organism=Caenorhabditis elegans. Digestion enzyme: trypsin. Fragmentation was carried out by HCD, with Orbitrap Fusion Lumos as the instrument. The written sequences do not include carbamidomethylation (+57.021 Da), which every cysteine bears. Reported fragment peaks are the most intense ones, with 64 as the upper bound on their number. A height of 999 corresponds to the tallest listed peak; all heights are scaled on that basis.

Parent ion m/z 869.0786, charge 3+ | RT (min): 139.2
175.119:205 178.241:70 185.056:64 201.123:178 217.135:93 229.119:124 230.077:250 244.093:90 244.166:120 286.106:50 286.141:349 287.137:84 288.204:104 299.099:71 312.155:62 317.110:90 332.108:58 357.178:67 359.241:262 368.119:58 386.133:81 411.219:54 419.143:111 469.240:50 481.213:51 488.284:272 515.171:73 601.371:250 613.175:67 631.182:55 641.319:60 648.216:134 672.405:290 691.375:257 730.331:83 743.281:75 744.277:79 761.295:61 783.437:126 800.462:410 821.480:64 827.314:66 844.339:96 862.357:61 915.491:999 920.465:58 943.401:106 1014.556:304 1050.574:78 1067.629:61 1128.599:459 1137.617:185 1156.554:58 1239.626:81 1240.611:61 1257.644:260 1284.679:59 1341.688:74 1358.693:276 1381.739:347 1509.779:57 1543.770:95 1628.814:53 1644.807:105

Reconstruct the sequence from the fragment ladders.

The precursor sits at m/z 869.0786 with charge 3+, so the neutral mass is 2604.214 Da.

In the y series, reading runs from the C-terminus and begins at water plus a proton (19.018):
y1 175.119: +156.101 = R
y2 288.204: +113.085 = L/I
y3 359.241: +71.037 = A
y4 488.284: +129.043 = E
y5 601.371: +113.087 = L/I
y6 672.405: +71.034 = A
y7 800.462: +128.057 = Q
y8 915.491: +115.029 = D
y9 1014.556: +99.065 = V
y10 1128.599: +114.043 = N
y11 1257.644: +129.045 = E
y12 1358.693: +101.049 = T
y14 1543.770: +185.077 = possibly A + N, or G + Q
y15 1644.807: +101.037 = T
The whole peptide (MH+) lies 960.41 above the last y ion, matching an unassigned stretch

In the b series, reading runs from the N-terminus and begins at a proton (1.007):
b2 230.077: +229.070 = possibly D + N
b3 317.110: +87.033 = S
b? 648.216: +331.106 = an unassigned stretch
b? 761.295: +113.079 = L/I

The complement of y 1644.807 lies 200.13 from b 761.295: possibly L/I + S, or T + V

What the steps support is [gap 229.070]S[gap 331.106]L[gap 200.13]T[gap 185.077]TENVDQALEALR; they leave the rest open. Mass does not tell L from I, so L stands for either.

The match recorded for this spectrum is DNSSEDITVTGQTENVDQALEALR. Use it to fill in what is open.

Gap 229.070 -> DN (229.070)
Gap 331.106 -> SED (331.102)
Gap 200.13 -> TV (200.116)
Gap 185.077 -> GQ (185.080)
The peptide's calculated mass is 2604.215 Da.

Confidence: 99%
Fragment ions: 175.119 y1 | 201.123 internal TV | 229.119 internal DI | 230.077 b2 | 244.093 internal EN | 287.137 internal TGQ | 288.204 y2 | 299.099 b3-18 | 317.110 b3 | 332.108 internal SED | 359.241 y3 | 386.133 b4-18 | 419.143 internal SSED | 488.284 y4 | 515.171 b5-18 | 601.371 y5 | 631.182 b6-17 | 648.216 b6 | 672.405 y6 | 743.281 b7-18 | 744.277 b7-17 | 761.295 b7 | 783.437 y7-17 | 800.462 y7 | 844.339 b8-18 | 915.491 y8 | 943.401 b9-18 | 1014.556 y9 | 1128.599 y10 | 1239.626 y11-18 | 1240.611 y11-17 | 1257.644 y11 | 1358.693 y12 | 1543.770 y14 | 1644.807 y15